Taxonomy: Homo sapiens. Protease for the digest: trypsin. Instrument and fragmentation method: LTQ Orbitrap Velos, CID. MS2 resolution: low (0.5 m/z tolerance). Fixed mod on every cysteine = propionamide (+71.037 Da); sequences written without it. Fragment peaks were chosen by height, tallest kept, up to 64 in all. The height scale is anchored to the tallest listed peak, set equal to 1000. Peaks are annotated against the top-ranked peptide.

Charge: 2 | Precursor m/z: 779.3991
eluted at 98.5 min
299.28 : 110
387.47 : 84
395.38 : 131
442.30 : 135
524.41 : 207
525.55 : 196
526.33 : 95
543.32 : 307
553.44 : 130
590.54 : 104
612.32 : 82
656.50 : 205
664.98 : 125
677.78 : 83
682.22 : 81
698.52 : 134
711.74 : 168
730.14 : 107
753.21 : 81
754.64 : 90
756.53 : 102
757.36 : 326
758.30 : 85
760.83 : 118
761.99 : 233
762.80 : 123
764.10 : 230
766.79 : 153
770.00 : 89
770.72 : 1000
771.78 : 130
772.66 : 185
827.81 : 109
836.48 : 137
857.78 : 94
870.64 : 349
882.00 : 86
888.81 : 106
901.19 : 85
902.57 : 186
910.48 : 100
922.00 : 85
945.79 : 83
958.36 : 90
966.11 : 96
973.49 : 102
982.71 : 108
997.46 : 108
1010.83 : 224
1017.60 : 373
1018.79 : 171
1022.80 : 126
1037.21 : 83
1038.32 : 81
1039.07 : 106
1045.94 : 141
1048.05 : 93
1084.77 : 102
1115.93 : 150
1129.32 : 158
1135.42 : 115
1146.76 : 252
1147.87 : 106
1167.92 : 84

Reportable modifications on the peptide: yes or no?
Modifications to report: none.

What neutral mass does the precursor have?
(m/z − 1.00728) × 2 = 1556.784 Da.

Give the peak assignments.
b3 299.28, b4-17 395.38, y4 442.30, b5-17 524.41, y5 543.32, y6 656.50, precursor-18^2 770.72, y8 870.64, b8 902.57, y9 1017.60, y9 isotope 1018.79, y10 1146.76, y10 isotope 1147.87

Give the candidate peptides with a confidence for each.
QGLLEFVDITATNH [near certain, 99%]